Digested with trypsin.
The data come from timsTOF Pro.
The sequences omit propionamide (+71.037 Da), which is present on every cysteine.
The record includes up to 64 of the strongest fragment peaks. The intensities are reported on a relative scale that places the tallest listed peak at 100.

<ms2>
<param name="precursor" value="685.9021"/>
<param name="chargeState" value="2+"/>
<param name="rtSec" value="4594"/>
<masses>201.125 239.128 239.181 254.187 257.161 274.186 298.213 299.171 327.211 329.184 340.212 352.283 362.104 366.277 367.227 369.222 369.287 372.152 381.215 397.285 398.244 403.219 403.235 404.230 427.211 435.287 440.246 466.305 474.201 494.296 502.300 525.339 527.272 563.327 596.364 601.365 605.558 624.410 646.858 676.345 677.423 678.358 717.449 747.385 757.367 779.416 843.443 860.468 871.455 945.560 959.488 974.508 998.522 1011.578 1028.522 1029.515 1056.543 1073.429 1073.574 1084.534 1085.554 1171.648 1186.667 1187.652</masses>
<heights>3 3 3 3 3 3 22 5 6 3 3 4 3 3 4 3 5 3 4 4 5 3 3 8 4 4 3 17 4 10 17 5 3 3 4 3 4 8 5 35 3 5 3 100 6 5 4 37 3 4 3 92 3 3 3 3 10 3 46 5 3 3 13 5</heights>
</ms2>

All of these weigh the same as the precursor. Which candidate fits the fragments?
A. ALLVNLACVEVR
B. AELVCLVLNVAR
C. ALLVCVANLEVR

Choose A, ALLVNLACVEVR. b and y ions matched to peaks: 12 for A, 0 for B and 7 for C.

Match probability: 99%
Explained peaks: y2-NH3 at 257.161, y2 at 274.186, b3 at 298.213, int NLA at 299.171, a4 at 369.287, b4 at 397.285, int VNLA at 398.244, y3 at 403.235, int ACVE at 474.201, b5-NH3 at 494.296, y4 at 502.300, b6 at 624.410, y5 at 676.345, y6 at 747.385, y7-NH3 at 843.443, y7 at 860.468, y8 at 974.508, y9-NH3 at 1056.543, y9 at 1073.574, y10 at 1186.667